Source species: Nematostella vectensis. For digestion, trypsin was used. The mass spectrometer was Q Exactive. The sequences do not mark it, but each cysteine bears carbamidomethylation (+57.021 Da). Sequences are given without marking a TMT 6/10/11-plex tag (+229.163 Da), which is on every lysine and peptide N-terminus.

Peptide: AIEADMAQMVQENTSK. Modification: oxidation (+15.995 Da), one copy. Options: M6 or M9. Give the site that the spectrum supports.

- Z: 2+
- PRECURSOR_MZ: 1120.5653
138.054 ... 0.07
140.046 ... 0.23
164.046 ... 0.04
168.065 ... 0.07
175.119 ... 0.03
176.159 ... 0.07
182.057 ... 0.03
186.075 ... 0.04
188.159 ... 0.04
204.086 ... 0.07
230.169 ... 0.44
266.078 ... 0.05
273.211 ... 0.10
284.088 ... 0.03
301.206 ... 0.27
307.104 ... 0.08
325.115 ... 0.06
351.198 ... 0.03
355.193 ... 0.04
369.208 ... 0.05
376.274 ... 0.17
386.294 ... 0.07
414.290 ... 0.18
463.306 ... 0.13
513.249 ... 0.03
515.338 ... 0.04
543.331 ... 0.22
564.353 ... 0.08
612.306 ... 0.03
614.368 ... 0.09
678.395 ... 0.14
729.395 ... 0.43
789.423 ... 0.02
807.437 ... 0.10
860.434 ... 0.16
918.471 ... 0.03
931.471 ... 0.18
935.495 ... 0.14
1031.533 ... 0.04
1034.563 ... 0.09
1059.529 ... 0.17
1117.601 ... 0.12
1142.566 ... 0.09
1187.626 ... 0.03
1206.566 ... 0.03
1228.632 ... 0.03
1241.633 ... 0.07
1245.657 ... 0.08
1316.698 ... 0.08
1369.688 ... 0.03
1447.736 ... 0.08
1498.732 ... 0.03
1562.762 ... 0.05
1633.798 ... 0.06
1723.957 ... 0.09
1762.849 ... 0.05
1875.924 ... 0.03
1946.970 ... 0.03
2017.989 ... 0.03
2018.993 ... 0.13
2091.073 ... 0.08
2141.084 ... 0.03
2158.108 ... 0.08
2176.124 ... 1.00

The location is M9: AIEADMAQM[Oxidation]VQENTSK. When tested against b6 at 860.434, b7 at 931.471 and b8 at 1059.529, the placement at M9 holds and the placement at M6 does not.

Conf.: firm, 99%
Identified fragments: cleaved tag (230.169), b5 (729.395), b1 (301.206), b3 (543.331), b2 (414.290), b7 (931.471), y1 (376.274), b8 (1059.529), b6 (860.434), y6 (935.495), y4 (678.395), y2 (463.306), y8-CH4SO (1117.601), a1 (273.211), y5 (807.437), b4 (614.368), y7 (1034.563), b9-CH4SO (1142.566), y3 (564.353), y11-CH4SO (1447.736), y10-CH4SO (1316.698), y9-CH4SO (1245.657), a2 (386.294), b10-CH4SO (1241.633), y13-CH4SO (1633.798), y12-CH4SO (1562.762), y14-CH4SO (1762.849), a8 (1031.533), a3 (515.338), b12-CH4SO (1498.732), b11-CH4SO (1369.688), b9 (1206.566), y6-NH3 (918.471), y15-CH4SO (1875.924), y5-H2O (789.423)